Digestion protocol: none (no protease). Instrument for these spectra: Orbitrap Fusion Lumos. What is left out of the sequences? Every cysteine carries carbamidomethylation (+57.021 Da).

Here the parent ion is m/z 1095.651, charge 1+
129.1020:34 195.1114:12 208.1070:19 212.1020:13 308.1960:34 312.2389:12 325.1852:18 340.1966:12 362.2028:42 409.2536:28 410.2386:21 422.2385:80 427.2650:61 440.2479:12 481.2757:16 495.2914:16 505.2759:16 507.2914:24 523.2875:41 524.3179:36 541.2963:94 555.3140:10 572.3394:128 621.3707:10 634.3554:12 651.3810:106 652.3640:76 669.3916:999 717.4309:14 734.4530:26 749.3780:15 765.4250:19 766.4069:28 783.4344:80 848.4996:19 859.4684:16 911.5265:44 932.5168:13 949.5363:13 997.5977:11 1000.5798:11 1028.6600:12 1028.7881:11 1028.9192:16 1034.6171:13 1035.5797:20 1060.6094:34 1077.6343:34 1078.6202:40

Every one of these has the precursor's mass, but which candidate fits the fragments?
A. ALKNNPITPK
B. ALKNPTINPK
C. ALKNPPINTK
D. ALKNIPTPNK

C = ALKNPPINTK. For the b and y ions, the match counts are 5 for A, 7 for B, 11 for C and 5 for D.

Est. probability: 0.99
Labelled peaks: 669.3916 -> y6; 572.3394 -> y5; 651.3810 -> y6-H2O; 422.2385 -> internal NPPI; 783.4344 -> y7; 652.3640 -> y6-NH3; 427.2650 -> b4; 911.5265 -> y8; 362.2028 -> y3; 523.2875 -> internal PPINT; 1078.6202 -> parent-NH3; 524.3179 -> b5; 129.1020 -> y1-H2O; 308.1960 -> internal PPI; 1077.6343 -> parent-H2O; 766.4069 -> y7-NH3; 734.4530 -> b7; 507.2914 -> b5-NH3; 848.4996 -> b8; 765.4250 -> y7-H2O; 325.1852 -> internal PIN; 717.4309 -> b7-NH3; 932.5168 -> b9-NH3; 212.1020 -> internal NP; 949.5363 -> b9; 195.1114 -> internal PP; 340.1966 -> internal KNP; 555.3140 -> y5-NH3; 621.3707 -> b6